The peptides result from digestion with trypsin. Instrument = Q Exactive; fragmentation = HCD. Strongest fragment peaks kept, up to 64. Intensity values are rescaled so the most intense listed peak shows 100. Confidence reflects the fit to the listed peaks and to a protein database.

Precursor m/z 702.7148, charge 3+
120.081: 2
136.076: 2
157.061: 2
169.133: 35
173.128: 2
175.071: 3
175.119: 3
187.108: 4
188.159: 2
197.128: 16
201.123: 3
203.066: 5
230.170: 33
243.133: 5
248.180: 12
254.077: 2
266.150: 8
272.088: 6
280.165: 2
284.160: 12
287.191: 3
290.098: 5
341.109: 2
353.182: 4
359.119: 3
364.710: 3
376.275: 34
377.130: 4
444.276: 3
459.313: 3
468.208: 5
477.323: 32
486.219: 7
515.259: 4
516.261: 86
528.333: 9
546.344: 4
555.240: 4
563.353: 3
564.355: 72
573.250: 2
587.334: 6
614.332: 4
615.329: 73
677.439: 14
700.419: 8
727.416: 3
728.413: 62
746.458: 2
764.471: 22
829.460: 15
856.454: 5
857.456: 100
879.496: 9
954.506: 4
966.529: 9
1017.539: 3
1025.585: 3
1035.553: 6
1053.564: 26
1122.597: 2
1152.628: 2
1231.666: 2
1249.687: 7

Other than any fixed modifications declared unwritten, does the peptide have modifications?
Reportable modification: yes; a TMT 6/10/11-plex tag on the N-terminus and a TMT 6/10/11-plex tag on K17.

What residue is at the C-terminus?
Lysine (K).

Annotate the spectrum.
857.456 [b7], 516.261 [b4], 615.329 [b5], 564.355 [y3], 728.413 [b6], 169.133 [internal-PV-CO], 376.275 [y1], 230.170 [tag ion], 477.323 [y2], 1053.564 [prec(2+)], 764.471 [y5], 197.128 [internal-PV], 829.460 [a7], 677.439 [y4], 284.160 [internal-PVS], 879.496 [y6], 966.529 [y7], 266.150 [internal-PVS-H2O], 700.419 [a6], 1249.687 [y10], 486.219 [internal-PVSSD], 587.334 [a5], 272.088 [internal-SSD-H2O], 290.098 [internal-SSD], 243.133 [internal-LE], 203.066 [internal-SD], 546.344 [y3-H2O], 954.506 [b8], 377.130 [internal-SSDS], 187.108 [internal-VS], 459.313 [y2-H2O], 201.123 [internal-SL], 175.071 [internal-SS], 287.191 [b1], 573.250 [internal-PVSSDS], 157.061 [internal-SS-H2O], 746.458 [y5-H2O], 173.128 [internal-SL-CO], 1152.628 [y9], 1231.666 [y10-H2O], 1122.597 [b10-H2O]

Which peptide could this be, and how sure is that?
(+229.16)-GGGDVLEPVSSDSLSTK(+229.16) (prob. 0.99)

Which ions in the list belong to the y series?
y1, y2, y3, y4, y5, y6, y7, y9 and y10.

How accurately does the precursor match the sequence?
The m/z calculates to 702.7159, so the error is -1.5 ppm.